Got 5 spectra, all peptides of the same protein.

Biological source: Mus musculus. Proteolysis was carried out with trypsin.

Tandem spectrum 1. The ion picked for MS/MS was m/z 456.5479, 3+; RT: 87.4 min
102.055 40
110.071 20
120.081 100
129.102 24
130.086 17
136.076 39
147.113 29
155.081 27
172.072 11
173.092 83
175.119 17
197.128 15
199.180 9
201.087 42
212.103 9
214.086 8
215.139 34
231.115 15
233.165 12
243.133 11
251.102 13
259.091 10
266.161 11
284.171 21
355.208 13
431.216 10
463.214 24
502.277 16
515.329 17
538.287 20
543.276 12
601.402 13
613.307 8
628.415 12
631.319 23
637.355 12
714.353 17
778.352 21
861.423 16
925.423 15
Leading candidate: AEELFM(+15.99)EFAHK (confidence 99%)
Annotated peaks:
147.113 y1+ +K
284.171 y2+ +H
355.208 y3+ +A
502.277 y4+ +F
631.319 y5+ +E
778.352 y6+ +M(+15.99)
925.423 y7+ +F
463.214 y7++
201.087 b2+ +AE
129.102 y1-H2O+
130.086 y1-NH3+
266.161 y2-H2O+
613.307 y5-H2O+
714.353 y6-CH4SO+
861.423 y7-CH4SO+
431.216 y7-CH4SO++
173.092 a2+
215.139 int. EL-CO
243.133 int. EL
259.091 int. EE
102.055 imm E
110.071 imm H
120.081 imm F

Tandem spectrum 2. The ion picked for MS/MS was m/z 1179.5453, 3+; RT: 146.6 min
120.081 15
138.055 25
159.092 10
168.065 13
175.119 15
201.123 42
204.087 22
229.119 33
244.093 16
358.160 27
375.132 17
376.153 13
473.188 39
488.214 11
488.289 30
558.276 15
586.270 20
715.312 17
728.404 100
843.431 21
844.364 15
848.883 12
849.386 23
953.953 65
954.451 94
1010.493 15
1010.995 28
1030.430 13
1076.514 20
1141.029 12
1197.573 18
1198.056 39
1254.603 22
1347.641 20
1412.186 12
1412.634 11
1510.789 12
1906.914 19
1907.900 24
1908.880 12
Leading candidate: DLEDLEEWINEMLPIAC(+57.02)DESYKDPTNIQR (confidence 99%)
Annotated peaks:
175.119 y1+ +R
728.404 y6+
843.431 y7+ +D
848.883 y14++
1906.914 y16+ +PI
953.953 y16++
1010.493 y17++ +L
229.119 b2+ +DL
358.160 b3+ +E
473.188 b4+ +D
586.270 b5+ +L
715.312 b6+ +E
844.364 b7+ +E
1030.430 b8+ +W
201.123 a2+
558.276 a5+
244.093 int. NE
375.132 int. NEM
488.214 int. INEM
159.092 imm W
849.386 y14++ M+1
954.451 y16++ M+1
1010.995 y17++ M+1

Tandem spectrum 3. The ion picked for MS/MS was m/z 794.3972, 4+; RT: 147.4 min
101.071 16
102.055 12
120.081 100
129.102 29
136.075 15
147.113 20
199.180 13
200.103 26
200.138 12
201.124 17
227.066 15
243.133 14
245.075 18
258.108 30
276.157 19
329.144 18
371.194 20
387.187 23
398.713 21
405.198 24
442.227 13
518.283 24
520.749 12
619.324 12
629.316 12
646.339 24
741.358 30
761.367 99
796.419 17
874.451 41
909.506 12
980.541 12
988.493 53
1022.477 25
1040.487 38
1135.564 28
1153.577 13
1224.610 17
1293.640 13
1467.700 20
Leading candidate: EDPLKDLNDLAQELISSGTFNIDQIEEK (confidence 99%)
Annotated peaks:
147.113 y1+ +K
276.157 y2+ +E
405.198 y3+ +E
518.283 y4+ +I
646.339 y5+ +Q
761.367 y6+ +D
874.451 y7+ +I
988.493 y8+ +N
1135.564 y9+ +F
1293.640 y11+ +GT
1467.700 y13+ +SS
245.075 b2+ +ED
1040.487 b9+
520.749 b9++
1153.577 b10+ +L
1224.610 b11+ +A
741.358 b13++ +QE
129.102 y1-H2O+
387.187 y3-H2O+
629.316 y5-NH3+
227.066 b2-H2O+
1022.477 b9-H2O+
102.055 a1+
200.103 int. AQ
201.124 int. IS
243.133 int. EL
258.108 int. QE
329.144 int. AQE
371.194 int. QEL
442.227 int. LAQE
101.071 imm Q
120.081 imm F

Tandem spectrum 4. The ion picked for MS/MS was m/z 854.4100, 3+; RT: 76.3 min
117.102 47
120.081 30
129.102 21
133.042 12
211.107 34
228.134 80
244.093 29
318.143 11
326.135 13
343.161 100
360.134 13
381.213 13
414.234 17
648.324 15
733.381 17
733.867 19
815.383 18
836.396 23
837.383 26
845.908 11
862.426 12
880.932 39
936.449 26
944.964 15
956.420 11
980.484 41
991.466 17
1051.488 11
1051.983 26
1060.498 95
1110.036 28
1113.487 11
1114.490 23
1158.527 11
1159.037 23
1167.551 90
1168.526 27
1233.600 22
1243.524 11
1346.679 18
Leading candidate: VQDVC(+57.02)AQGEDILNKEETQNKDK (confidence 99%)
Annotated peaks:
733.381 y6+
862.426 y7+ +E
991.466 y8+ +E
1233.600 y10+ +NK
1346.679 y11+ +L
880.932 y15++
944.964 y16++ +Q
980.484 y17++ +A
1060.498 y18++ +C(+57.02)
1110.036 y19++ +V
1167.551 y20++ +D
228.134 b2+ +VQ
343.161 b3+ +D
129.102 y1-H2O+
936.449 y16-NH3++
1051.488 y18-H2O++
1051.983 y18-NH3++
1158.527 y20-H2O++
1159.037 y20-NH3++
211.107 b2-NH3+
326.135 b3-NH3+
244.093 int. QD
360.134 int. C(+57.02)AQ
133.042 imm C(cam)

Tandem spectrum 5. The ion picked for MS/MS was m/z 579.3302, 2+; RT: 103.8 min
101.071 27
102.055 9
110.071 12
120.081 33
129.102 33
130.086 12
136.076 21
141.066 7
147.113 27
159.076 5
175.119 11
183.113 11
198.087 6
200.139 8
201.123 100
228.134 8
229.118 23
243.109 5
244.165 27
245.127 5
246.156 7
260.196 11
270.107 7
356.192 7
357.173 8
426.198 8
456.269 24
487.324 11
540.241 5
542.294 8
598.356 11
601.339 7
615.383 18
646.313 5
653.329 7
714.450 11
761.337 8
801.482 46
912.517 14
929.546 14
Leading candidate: DLQSVQNLLK (confidence 99%)
Annotated peaks:
147.113 y1+ +K
260.196 y2+ +L
487.324 y4+ +NL
615.383 y5+ +Q
714.450 y6+ +V
801.482 y7+ +S
929.546 y8+ +Q
229.118 b2+ +DL
357.173 b3+ +Q
129.102 y1-H2O+
130.086 y1-NH3+
598.356 y5-NH3+
912.517 y8-NH3+
456.269 y8-H2O++
426.198 b4-H2O+
653.329 b6-H2O+
201.123 a2+
200.139 int. VQ-CO
228.134 int. VQ
243.109 int. QN
356.192 int. QNL
101.071 imm Q

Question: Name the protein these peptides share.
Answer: Spectrin alpha chain, erythrocytic 1 (Spta1, P08032).